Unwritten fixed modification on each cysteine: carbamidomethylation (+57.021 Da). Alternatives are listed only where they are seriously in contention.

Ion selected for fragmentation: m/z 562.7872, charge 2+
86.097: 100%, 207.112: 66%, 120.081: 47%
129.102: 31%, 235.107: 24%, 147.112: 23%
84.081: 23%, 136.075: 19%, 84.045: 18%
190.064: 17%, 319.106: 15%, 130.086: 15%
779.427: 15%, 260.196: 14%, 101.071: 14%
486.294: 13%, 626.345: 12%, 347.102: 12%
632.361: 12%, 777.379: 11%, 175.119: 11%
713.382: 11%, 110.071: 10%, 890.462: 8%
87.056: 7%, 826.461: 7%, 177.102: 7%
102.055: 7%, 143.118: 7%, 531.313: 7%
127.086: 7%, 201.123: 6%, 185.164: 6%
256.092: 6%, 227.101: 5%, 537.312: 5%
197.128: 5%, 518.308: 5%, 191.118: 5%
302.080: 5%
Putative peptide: SFLSGM(+15.99)PELK, probability 99%
PTMs: oxidation on M6; Calculated monoisotopic mass: 1123.5583 Da; Mass error: +1.3 ppm; Share of listed intensity explained: 69%; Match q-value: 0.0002; Neutral mass: 1123.560 Da; Order not shown by the fragments: S1-F2, S4-M6, P7-E8
Annotated peaks: L/I immonium at 86.097, a2 at 207.112, F immonium at 120.081, y1-H2O at 129.102, b2 at 235.107, y1 at 147.112, K-NH3 immonium at 84.081, E-H2O immonium at 84.045, y1-NH3 at 130.086, y2 at 260.196, y4 at 486.294, y6-CH4SO at 626.345, y7 at 777.379, y7-CH4SO at 713.382, y8 at 890.462, y8-CH4SO at 826.461, E immonium at 102.055, int. LS at 201.123, int. PE at 227.101

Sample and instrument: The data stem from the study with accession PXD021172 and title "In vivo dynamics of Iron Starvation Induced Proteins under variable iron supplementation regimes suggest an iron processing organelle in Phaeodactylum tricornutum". Sample origin: Phaeodactylum tricornutum. The sample: material: cells. Protein cleavage by trypsin. Spectrometer: Q Exactive Plus.